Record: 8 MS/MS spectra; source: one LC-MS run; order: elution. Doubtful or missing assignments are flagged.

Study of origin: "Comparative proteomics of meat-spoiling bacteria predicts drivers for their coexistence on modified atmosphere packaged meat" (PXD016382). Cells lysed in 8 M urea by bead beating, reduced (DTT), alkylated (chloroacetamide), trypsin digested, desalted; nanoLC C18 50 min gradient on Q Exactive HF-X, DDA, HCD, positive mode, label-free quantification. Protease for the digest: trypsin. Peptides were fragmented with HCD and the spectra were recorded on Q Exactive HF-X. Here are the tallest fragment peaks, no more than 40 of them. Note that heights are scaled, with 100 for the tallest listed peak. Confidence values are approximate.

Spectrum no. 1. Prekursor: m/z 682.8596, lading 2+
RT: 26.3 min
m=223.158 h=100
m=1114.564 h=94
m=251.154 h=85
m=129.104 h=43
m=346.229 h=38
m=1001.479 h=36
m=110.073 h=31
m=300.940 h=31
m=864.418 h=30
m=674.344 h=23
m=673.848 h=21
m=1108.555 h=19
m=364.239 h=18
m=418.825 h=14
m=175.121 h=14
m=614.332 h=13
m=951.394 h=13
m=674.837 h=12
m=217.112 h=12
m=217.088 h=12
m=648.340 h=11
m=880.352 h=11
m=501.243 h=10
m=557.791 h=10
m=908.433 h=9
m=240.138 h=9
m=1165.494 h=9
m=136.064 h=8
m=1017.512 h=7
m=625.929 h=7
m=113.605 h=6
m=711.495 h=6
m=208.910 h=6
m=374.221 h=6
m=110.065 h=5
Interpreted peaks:
- 110.07: imm. H
- 175.12: y1
- 223.16: a2
- 251.15: b2
- 346.23: b3-H2O
- 364.24: b3
- 501.24: y9²⁺
- 557.79: y10²⁺
- 614.33: y11²⁺
- 648.34: y6
- 673.85: precursor-H2O²⁺
- 674.34: precursor-NH3²⁺
- 864.42: y8
- 1001.48: y9
- 1114.56: y10
Proposed peptides:
1. HILHTDEGTSVR - high
Chemical formula: C57H93N19O20

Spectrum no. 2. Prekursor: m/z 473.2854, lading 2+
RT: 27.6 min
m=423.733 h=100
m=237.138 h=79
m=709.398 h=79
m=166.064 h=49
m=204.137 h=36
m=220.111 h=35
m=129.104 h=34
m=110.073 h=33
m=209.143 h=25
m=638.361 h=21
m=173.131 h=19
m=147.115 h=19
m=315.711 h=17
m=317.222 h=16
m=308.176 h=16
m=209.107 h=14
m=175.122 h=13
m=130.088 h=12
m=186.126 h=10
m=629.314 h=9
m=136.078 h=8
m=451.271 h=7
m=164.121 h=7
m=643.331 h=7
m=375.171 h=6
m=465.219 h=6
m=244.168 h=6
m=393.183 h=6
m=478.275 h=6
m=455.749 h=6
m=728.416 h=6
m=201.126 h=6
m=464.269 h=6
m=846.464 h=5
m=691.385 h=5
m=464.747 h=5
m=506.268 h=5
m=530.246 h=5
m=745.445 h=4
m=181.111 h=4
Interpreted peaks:
- 173.13: a2
- 175.12: y1
- 201.13: b2
- 315.71: y5²⁺
- 464.27: precursor-H2O²⁺
- 728.42: y6-NH3
- 745.45: y6
Proposed peptides:
1. TVDVTVRR - high
Chemical formula: C39H72N14O13

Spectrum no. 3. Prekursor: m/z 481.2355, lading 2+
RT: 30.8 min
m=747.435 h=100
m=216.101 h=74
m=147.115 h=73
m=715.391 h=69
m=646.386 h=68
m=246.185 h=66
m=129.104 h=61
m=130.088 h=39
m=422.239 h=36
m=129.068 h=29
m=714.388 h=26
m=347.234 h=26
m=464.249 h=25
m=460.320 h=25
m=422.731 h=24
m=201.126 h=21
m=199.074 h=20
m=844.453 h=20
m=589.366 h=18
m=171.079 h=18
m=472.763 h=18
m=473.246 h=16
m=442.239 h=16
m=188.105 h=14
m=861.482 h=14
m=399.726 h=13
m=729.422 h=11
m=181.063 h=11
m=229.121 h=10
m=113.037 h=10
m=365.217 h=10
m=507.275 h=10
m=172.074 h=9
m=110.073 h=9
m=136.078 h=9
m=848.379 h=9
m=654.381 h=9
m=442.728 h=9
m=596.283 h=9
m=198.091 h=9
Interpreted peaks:
- 130.09: y1-NH3
- 147.12: y1
- 201.13: a2
- 229.12: b2
- 848.38: y8
Proposed peptides:
1. LDDADLDGK - high
Chemical formula: C39H64N10O18

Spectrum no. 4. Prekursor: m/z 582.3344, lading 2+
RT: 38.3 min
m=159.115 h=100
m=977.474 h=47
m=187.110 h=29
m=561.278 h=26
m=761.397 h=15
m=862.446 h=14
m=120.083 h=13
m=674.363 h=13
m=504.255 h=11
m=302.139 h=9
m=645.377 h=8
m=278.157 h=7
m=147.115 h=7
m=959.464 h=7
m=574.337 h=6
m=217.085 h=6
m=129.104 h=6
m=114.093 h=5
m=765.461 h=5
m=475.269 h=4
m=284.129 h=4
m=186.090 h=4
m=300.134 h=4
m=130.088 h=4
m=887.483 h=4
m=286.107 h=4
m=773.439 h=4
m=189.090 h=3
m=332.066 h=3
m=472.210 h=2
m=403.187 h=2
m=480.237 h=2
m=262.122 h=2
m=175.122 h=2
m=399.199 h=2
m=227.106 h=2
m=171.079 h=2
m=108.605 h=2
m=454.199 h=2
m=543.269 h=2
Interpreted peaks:
- 129.10: y1-H2O
- 130.09: y1-NH3
- 147.12: y1
- 186.09: b2
- 300.13: b3
- 765.46: y6
Proposed peptides:
1. ANNVLDKYVK - high
Chemical formula: C52H86N14O16
Looks chimeric with: SVDTSLGPEMK (2+), giving b2 187.11, y2 278.16, b3 302.14, b4 403.19, y4 504.26, y5 561.28, y6 674.36, y7 761.40, y8 862.45, y9 977.47

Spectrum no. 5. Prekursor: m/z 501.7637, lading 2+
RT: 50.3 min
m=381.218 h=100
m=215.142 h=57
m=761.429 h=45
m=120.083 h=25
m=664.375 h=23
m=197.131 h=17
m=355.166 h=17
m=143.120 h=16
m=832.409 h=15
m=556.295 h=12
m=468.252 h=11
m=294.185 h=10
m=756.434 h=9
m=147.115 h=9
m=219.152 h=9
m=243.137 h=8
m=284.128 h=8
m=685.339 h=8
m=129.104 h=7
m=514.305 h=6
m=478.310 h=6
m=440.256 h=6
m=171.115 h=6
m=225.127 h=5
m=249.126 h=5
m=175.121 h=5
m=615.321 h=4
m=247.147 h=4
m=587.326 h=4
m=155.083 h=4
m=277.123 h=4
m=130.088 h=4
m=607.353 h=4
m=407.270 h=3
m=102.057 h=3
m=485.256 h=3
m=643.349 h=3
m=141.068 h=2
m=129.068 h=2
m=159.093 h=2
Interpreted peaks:
- 102.06: imm. E
- 120.08: imm. F
- 143.12: a2
- 171.12: b2
- 175.12: y1
- 485.26: y3
- 556.30: y4
- 685.34: y5
- 832.41: y6
Proposed peptides:
1. AVFEAYFR - very high
Chemical formula: C49H67N11O12
Looks chimeric with: ELPGEAIFK (2+), giving y1 147.12, b2 243.14, y2 294.19, y3 407.27, y4 478.31, y5 607.35, y6 664.38, y7 761.43

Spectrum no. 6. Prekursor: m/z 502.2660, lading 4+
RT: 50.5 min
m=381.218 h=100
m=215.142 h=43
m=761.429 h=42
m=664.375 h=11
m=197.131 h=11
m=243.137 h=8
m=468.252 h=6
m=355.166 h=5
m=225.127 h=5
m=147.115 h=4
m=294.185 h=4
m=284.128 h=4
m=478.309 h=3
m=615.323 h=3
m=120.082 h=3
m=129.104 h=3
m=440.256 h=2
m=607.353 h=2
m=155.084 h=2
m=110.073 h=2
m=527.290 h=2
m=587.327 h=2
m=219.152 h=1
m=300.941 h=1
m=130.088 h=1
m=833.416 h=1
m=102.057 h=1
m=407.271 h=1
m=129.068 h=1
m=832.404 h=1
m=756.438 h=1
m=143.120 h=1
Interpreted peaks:
- 110.07: imm. H
- 120.08: imm. F
- 130.09: y1-NH3
- 147.12: y1
- 284.13: b3-H2O
- 527.29: y5
Proposed peptides:
1. VSDTHFAATWLLHPDAPK - low

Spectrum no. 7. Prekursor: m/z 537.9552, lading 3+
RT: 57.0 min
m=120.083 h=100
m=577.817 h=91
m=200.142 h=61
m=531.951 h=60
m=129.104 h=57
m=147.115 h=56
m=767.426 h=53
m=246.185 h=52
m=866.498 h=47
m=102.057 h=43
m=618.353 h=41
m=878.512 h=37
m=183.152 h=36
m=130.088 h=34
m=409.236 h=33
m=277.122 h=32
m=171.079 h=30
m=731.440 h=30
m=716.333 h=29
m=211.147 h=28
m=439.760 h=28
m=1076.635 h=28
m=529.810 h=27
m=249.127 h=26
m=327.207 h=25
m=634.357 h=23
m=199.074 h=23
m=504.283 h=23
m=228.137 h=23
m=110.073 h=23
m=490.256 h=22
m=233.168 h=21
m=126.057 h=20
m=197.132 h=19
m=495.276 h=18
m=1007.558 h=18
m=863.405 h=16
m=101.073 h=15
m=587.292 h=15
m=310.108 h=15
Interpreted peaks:
- 101.07: a1
- 102.06: imm. E
- 120.08: imm. F
- 129.10: y1-H2O
- 130.09: y1-NH3
- 147.12: y1
- 199.07: b2-NH3
- 246.19: y2
- 249.13: int FE-CO
- 277.12: int FE
- 439.76: y7²⁺
- 490.26: y4
- 495.28: y8-H2O²⁺
- 504.28: y8²⁺
- 531.95: precursor-H2O³⁺
- 577.82: y9²⁺
- 587.29: b5-H2O
- 618.35: y5
- 634.36: y10²⁺
- 716.33: b6-H2O
- 731.44: y6
- 863.41: b7-H2O
- 878.51: y7
- 1007.56: y8
Proposed peptides:
1. QSEIFEFLKDEVK - very high
Chemical formula: C74H114N16O24

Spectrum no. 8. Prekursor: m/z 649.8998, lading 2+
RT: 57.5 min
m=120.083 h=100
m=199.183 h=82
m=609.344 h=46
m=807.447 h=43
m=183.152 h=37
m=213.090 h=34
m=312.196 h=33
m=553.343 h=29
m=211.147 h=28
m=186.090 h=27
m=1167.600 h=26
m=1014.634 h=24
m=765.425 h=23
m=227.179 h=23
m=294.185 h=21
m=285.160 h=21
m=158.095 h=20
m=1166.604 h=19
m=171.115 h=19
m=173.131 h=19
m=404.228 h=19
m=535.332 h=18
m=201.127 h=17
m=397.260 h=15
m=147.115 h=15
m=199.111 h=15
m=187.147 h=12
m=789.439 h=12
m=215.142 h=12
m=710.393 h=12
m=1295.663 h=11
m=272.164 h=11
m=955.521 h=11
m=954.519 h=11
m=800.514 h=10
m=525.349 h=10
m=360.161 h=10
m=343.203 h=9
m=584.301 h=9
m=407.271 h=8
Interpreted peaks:
- 147.12: y1
- 158.10: a2
- 186.09: b2
- 285.16: b3
- 609.34: b6-H2O
- 1014.63: y9
Proposed peptides:
1. NAVTIQLAELVK - high
Chemical formula: C58H103N15O18